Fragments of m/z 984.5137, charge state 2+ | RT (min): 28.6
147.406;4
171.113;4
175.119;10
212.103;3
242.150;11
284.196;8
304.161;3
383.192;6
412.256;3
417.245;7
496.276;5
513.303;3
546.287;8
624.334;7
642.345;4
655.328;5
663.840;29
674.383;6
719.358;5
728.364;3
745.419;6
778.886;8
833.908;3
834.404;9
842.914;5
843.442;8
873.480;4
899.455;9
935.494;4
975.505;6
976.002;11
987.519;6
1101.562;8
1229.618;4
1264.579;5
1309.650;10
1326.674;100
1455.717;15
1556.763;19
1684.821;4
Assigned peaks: 171.113: b2, 175.119: y1, 242.150: LQ internal, 284.196: b3, 304.161: y2, 412.256: b4, 417.245: y3, 496.276: b5-17, 513.303: b5, 546.287: y4, 624.334: b6-18, 642.345: b6, 655.328: y11-17(2+), 663.840: y11(2+), 674.383: y5, 719.358: y12-18(2+), 728.364: y12(2+), 745.419: y6, 778.886: y13(2+), 833.908: y14-18(2+), 834.404: y14-17(2+), 842.914: y14(2+), 873.480: y7, 899.455: y15(2+), 975.505: p-18(2+), 976.002: p-17(2+), 987.519: y8, 1101.562: y9, 1229.618: y10, 1309.650: y11-17, 1326.674: y11, 1455.717: y12, 1556.763: y13, 1684.821: y14
Sequence: GLLQTEPQNNQAKELER (very high)
Formula: C82H138N26O30
Mass error: +2.9 ppm
Matched intensity: 92%
From protein: Mitochondrial fission 1 protein (FIS1, Q9Y3D6)
Protein positions: 96-112
Neutral mass: 1967.013 Da

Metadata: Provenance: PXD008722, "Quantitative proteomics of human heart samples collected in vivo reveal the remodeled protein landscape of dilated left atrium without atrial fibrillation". Material from Homo sapiens was analysed. Experimental condition: material: right atrium biopsy; clinical group: mitral valve regurgitation; fraction: 10. Cleavage enzyme: trypsin. MS instrument: Q Exactive | fragmentation: HCD.